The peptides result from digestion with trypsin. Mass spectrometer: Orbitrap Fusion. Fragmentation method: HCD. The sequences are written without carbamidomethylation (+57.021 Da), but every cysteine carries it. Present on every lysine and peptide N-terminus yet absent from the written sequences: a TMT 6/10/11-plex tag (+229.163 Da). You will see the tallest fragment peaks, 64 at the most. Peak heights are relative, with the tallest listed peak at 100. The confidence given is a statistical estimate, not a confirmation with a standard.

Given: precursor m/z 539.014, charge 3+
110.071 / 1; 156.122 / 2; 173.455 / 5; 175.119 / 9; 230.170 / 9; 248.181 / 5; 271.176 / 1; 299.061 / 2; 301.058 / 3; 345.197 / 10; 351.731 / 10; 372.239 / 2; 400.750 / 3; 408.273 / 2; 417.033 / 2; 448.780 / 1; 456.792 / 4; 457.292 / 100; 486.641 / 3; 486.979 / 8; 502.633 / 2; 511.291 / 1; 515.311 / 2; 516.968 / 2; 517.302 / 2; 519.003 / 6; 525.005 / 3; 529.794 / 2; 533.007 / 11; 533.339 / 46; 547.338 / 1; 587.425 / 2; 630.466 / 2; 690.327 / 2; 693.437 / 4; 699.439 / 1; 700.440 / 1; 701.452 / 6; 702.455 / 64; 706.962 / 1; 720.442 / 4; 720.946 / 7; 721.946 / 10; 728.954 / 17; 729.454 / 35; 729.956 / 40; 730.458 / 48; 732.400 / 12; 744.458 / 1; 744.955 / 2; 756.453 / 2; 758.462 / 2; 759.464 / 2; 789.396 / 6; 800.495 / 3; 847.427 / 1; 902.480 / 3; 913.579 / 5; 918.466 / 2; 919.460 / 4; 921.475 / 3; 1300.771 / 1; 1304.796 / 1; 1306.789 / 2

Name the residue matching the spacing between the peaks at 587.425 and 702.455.
That is a gap of 115.030, so it matches aspartate (D) (residue mass 115.027).

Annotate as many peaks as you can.
y1 175.119, whole tag 230.170, b2^2+ 351.731, y4^2+ 372.239, y5^2+ 400.750, b3^2+ 408.273, y6-17^2+ 448.780, y6^2+ 457.292, precursor-18^3+ 533.007, precursor-17^3+ 533.339, b1 587.425, b2 702.455, y5 800.495, y6 913.579

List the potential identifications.
KDIGPNKR 0.98
Apparently also in the isolation window: DGSSGGVIR, charge 2, m/z 538.80; its peaks: b6 690.327, y8 732.400, b7 789.396, b8 902.480